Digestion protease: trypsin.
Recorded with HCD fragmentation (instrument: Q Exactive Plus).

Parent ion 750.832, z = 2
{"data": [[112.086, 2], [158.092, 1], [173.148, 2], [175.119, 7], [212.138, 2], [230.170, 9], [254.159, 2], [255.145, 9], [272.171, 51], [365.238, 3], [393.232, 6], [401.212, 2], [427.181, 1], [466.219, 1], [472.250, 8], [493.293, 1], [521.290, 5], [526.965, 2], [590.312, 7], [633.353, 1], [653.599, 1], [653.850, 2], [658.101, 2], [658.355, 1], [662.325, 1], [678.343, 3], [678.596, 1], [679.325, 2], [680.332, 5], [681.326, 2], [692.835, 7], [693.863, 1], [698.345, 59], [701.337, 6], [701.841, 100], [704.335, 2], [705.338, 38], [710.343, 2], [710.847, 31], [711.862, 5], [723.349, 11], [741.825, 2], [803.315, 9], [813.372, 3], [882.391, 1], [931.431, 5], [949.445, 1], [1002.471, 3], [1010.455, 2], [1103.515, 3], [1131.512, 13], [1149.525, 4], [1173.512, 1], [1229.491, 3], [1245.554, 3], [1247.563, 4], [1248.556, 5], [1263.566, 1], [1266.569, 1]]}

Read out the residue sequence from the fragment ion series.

The precursor m/z of 750.832 at charge 2+ translates to a neutral mass of 1499.649 Da.

y ions: C-terminus first, starting mass water plus a proton (19.018):
y1 175.119: +156.101 = R
y2 272.171: +97.052 = P
y3 401.212: +129.041 = E
y4 472.250: +71.038 = A
y6 698.345: +226.095 = possibly E + P
y7 813.372: +115.027 = D
Gap from the last y ion to MH+: 687.28 = an unread stretch

Series: b; read from: N-terminus; start: a proton (1.007):
b1 393.232: +392.225 = Y with the terminal +229.16
b2 521.290: +128.058 = Q
b ion 803.315: +282.025 = an unread stretch
b ion 1229.491: +426.176 = an unread stretch
Step from the final b ion to the whole peptide (MH+ - H2O): 253.16 = possibly P + R

b 521.290 plus y 813.372 differs from the neutral mass plus two protons by 167.00 = S(+79.97)

What the steps support is (+229.16)-YQS(+79.97)D[gap 226.095]AEPR; they leave the rest open.

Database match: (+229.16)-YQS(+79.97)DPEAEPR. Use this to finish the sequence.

Gap 226.095 -> PE (226.095)
Calculated mass 1499.650 Da; observed 1499.649 Da.

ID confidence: 99%
Ions assigned: 175.119 = y1, 272.171 = y2, 401.212 = y3, 472.250 = y4, 698.345 = y6, 813.372 = y7, 393.232 = b1, 521.290 = b2, 803.315 = b4, 1229.491 = b8, 158.092 = y1-NH3, 254.159 = y2-H2O, 255.145 = y2-NH3, 680.332 = y6-H2O, 882.391 = y8-H3PO4, 1010.455 = y9-H3PO4, 590.312 = b3-H3PO4, 705.338 = b4-H3PO4, 931.431 = b6-H3PO4, 1002.471 = b7-H3PO4, 1131.512 = b8-H3PO4, 365.238 = a1, 493.293 = a2, 701.841 = precursor-H3PO4^2+, 741.825 = precursor-H2O^2+, 427.181 = int. PEAE, 112.086 = immonium R-NH3, 230.170 = tag ion